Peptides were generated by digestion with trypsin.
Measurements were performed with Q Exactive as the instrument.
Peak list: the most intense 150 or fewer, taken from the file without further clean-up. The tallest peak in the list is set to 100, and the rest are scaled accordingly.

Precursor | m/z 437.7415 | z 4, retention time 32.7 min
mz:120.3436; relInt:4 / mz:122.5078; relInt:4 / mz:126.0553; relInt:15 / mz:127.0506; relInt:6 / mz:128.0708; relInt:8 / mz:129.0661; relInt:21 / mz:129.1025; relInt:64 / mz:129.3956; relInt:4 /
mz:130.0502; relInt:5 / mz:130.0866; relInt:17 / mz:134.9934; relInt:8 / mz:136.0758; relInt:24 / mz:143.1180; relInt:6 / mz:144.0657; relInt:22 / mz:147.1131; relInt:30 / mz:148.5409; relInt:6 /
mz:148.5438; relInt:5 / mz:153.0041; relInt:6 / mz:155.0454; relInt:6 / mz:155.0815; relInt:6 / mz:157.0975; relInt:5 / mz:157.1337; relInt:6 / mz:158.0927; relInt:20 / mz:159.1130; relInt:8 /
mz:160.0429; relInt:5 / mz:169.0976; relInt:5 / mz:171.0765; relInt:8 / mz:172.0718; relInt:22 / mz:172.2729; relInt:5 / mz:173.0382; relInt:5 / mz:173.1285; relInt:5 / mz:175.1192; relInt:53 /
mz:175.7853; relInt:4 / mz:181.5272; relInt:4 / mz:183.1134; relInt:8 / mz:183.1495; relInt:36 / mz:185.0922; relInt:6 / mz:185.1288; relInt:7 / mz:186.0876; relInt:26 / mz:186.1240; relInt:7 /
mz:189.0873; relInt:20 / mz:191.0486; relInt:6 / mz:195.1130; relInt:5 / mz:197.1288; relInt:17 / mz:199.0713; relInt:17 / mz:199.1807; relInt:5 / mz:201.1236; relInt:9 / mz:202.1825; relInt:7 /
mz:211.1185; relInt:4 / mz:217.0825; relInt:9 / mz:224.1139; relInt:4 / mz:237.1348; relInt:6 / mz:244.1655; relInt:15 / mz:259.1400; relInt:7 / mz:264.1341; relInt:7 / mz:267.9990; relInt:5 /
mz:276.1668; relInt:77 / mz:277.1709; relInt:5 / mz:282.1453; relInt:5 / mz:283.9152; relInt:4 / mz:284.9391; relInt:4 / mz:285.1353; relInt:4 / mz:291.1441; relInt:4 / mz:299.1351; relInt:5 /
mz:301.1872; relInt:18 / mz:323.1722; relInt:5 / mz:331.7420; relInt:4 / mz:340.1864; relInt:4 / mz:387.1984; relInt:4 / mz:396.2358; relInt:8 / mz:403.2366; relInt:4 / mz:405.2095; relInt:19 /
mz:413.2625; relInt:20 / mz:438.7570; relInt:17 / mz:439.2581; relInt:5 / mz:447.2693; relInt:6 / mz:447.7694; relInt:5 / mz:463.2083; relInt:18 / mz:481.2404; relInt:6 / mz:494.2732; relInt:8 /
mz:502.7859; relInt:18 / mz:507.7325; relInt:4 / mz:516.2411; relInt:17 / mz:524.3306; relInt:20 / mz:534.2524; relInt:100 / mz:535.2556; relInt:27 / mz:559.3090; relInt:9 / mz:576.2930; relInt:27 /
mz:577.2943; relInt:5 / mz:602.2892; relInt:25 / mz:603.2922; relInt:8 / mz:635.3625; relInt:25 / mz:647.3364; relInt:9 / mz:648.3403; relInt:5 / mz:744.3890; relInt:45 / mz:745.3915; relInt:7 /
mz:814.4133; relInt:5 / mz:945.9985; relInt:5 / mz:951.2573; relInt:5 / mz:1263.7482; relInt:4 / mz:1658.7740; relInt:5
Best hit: RAPAKPPSAQPLEETR, 99%
Modifications: none | Calculated mass: 1746.9377 Da | Error: -0.4 ppm
What each peak is: 158.0927 y1-NH3, 175.1192 y1, 211.1185 b2-NH3, 259.1400 y2-NH3, 264.1341 int(PPS-H2O), 276.1668 y2, 277.1709 y2 M+1, 282.1453 int(PPS), 340.1864 int(PLE), 387.1984 y3-H2O, 396.2358 b4, 403.2366 b8++, 405.2095 y3, 481.2404 int(PPSAQ), 494.2732 b10-NH3++, 502.7859 b10++, 516.2411 y4-H2O, 524.3306 b5, 534.2524 y4, 535.2556 y4 M+1, 647.3364 y5, 648.3403 y5 M+1, 744.3890 y6, 745.3915 y6 M+1